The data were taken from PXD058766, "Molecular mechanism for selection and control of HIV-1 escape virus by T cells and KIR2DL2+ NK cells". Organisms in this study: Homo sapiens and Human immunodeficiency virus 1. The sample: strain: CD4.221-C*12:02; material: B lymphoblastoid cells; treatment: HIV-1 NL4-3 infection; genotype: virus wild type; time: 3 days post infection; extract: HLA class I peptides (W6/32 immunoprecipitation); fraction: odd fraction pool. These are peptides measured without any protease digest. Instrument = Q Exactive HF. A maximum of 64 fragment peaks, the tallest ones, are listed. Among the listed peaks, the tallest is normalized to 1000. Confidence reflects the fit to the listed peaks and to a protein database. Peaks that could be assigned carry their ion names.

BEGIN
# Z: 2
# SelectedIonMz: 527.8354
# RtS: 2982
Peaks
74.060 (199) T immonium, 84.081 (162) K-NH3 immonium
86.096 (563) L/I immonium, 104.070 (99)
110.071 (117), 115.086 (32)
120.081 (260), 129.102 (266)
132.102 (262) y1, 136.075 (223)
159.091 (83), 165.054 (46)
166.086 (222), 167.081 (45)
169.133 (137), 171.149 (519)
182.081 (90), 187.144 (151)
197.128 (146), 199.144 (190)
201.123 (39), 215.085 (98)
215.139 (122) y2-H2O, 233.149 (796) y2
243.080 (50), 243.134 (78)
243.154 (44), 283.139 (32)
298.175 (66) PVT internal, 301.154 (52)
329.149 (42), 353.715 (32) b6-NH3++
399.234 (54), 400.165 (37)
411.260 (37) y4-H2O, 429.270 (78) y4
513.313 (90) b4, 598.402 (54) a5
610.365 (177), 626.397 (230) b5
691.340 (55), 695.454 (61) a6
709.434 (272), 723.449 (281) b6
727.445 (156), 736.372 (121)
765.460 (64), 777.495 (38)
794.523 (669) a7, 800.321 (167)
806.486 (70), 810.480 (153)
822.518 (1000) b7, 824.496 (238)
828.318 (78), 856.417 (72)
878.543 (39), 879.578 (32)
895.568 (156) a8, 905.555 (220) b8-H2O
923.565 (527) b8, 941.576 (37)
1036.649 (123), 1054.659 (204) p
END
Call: KIRDIPVTI
Chance of being right: 55%
Also possible: RVKELPVTL [40%]
Observed mass: 1053.656 Da